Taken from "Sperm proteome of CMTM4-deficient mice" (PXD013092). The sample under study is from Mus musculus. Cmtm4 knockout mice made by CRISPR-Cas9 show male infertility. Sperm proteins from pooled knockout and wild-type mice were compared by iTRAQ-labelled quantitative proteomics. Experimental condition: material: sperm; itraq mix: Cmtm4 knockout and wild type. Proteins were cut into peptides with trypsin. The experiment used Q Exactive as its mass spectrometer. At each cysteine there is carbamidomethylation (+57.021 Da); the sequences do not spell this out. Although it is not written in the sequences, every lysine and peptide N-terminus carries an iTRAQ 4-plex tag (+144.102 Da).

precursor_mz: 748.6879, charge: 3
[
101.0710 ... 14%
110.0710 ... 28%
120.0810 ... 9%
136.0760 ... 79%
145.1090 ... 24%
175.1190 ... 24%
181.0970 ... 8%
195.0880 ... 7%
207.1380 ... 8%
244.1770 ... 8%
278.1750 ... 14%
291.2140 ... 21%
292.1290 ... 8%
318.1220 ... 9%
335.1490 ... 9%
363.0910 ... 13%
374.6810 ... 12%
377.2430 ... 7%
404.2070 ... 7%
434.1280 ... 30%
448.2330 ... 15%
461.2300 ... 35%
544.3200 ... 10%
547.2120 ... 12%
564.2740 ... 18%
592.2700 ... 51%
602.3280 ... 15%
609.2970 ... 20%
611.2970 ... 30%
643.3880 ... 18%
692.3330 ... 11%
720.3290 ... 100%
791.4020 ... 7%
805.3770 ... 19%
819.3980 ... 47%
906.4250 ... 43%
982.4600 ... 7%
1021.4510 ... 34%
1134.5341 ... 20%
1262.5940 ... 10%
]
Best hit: VCGMQVYQLDTGHYLCR
Match confidence: 0.99
Lower-ranked matches: n/a
Theoretical neutral mass: 2243.0407 Da | Mass error: +0.5 ppm | Backbone bonds with an ion: 16 of 16 | Species: Mus musculus
Ions assigned:
[
101.0710 ... 14% imm(Q)
110.0710 ... 28% imm(H)
120.0810 ... 9% ?
136.0760 ... 79% imm(Y)
145.1090 ... 24% cleaved tag
175.1190 ... 24% y1
181.0970 ... 8% ?
195.0880 ... 7% internal GH
207.1380 ... 8% ?
244.1770 ... 8% b1
278.1750 ... 14% ?
291.2140 ... 21% ?
292.1290 ... 8% internal YQ
318.1220 ... 9% y2-17
335.1490 ... 9% y2
363.0910 ... 13% ?
374.6810 ... 12% y5(2+)
377.2430 ... 7% ?
404.2070 ... 7% b2
434.1280 ... 30% ?
448.2330 ... 15% y3
461.2300 ... 35% b3
544.3200 ... 10% ?
547.2120 ... 12% ?
564.2740 ... 18% a4
592.2700 ... 51% b4
602.3280 ... 15% ?
609.2970 ... 20% ?
611.2970 ... 30% y4
643.3880 ... 18% ?
692.3330 ... 11% a5
720.3290 ... 100% b5
791.4020 ... 7% a6
805.3770 ... 19% y6
819.3980 ... 47% b6
906.4250 ... 43% y7
982.4600 ... 7% b7
1021.4510 ... 34% y8
1134.5341 ... 20% y9
1262.5940 ... 10% y10
]